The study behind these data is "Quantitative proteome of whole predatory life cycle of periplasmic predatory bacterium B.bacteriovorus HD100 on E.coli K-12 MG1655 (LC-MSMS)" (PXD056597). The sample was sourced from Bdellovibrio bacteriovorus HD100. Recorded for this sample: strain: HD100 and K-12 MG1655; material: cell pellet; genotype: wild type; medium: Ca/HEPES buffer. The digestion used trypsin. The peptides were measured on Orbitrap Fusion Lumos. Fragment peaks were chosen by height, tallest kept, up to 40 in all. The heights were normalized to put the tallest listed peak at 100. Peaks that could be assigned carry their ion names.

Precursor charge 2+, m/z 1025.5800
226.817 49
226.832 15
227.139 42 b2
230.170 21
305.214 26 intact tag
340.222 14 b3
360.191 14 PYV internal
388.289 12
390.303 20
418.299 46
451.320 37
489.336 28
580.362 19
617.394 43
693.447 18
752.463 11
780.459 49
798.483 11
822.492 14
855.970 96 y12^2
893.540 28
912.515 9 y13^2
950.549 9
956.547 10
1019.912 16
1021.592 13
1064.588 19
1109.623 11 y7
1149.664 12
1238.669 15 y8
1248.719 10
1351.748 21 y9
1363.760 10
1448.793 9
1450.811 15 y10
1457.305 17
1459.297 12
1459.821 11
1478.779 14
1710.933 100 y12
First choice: [Acetyl]-ALIPYVIEQTSK[TMTpro]GER
ID confidence: highly likely
Competing matches: none
Mods: acetylation on the N-terminus and a TMTpro tag on K12 | Formula: C86[13C]7H153N21[15N]2O28 | Mass error: +1.1 ppm | Explained intensity: 38% | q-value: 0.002 | From protein: ATP-dependent Clp protease proteolytic subunit (clpP, Q6MH11) | Residues: 13-27 | Precursor neutral mass: 2049.145 Da | Order not fixed by the main ion series: A1-L2, P4-Y5, Q9-R15